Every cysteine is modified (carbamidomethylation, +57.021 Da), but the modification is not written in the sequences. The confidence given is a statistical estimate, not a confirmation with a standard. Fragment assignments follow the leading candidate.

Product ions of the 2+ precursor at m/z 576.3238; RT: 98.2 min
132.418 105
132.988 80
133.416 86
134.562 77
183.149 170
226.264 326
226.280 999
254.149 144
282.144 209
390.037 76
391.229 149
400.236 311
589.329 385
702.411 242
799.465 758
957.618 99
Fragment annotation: y5 589.33, y6 +L 702.41, y7 +P 799.47, y7++ 400.24, b3 +(pyro)-QGL 282.14, y7-H2O++ 391.23, a3 254.15
Candidates: {"(pyro)-QGLAPLTDVVR": "high, 90%"}
Elemental formula: C51H86N14O16; Calculated monoisotopic mass: 1150.6346 Da; Precursor error: -1.4 ppm; Share of listed intensity explained: 52%; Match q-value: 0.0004; From protein: Methyltransferase (CHLRE_12g500500v5, A0A2K3D3B1); Organism: Chlamydomonas reinhardtii; Neutral mass: 1150.633 Da; Order taken from the database: Q1-L3, T7-R11

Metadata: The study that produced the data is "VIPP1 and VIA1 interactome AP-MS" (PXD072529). The study's record names Synechocystis sp. PCC 6803 and Chlamydomonas reinhardtii. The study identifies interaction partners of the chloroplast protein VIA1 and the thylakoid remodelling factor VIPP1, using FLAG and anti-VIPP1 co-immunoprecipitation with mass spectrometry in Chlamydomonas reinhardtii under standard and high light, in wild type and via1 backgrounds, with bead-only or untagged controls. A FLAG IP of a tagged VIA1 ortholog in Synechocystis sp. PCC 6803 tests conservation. Experimental condition: extract: co-immunoprecipitation eluate, in-gel trypsin digest. The peptides result from digestion with trypsin. MS/MS fragmentation: HCD.